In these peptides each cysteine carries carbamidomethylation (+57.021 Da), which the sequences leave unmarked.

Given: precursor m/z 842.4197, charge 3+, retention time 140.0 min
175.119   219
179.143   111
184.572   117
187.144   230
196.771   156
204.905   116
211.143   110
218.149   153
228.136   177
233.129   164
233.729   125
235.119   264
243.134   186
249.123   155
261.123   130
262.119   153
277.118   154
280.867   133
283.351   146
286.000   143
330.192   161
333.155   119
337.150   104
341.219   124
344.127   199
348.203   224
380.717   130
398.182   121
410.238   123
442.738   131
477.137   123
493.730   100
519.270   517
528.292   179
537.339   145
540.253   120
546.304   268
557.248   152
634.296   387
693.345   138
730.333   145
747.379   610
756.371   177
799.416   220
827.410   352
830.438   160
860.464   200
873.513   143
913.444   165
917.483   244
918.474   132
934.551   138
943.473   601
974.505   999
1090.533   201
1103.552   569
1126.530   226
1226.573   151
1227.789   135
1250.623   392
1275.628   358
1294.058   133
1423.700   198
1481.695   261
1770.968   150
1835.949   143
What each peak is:
175.119  y1 +R
519.270  y4 +ACL
634.296  y5 +D
747.379  y6 +L
860.464  y7 +I
917.483  y8 +G
974.505  y9 +G
1103.552  y10 +E
1250.623  y11 +F
235.119  b2 +HP
348.203  b3 +I
546.304  b5 +PT
943.473  b8 +PWN
1090.533  b9 +F
1275.628  b11 +GQ
330.192  b3-H2O
528.292  b5-H2O
211.143  internal PI
228.136  internal GGI
249.123  internal FE-CO
262.119  internal NF
277.118  internal FE
333.155  internal FGQ
341.219  internal GGIL
398.182  internal PWN
730.333  internal PWNFGQ
Peptide: HPIPTPWNFGQFEGGILDACLR, 99%
Chemical formula: C116H169N31O31S; Neutral mass: 2524.237 Da

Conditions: The sample was taken from Dicentrarchus labrax. The sample: material: liver; time: 85 days of feeding. Protease for the digest: trypsin. Spectra were acquired on Q Exactive.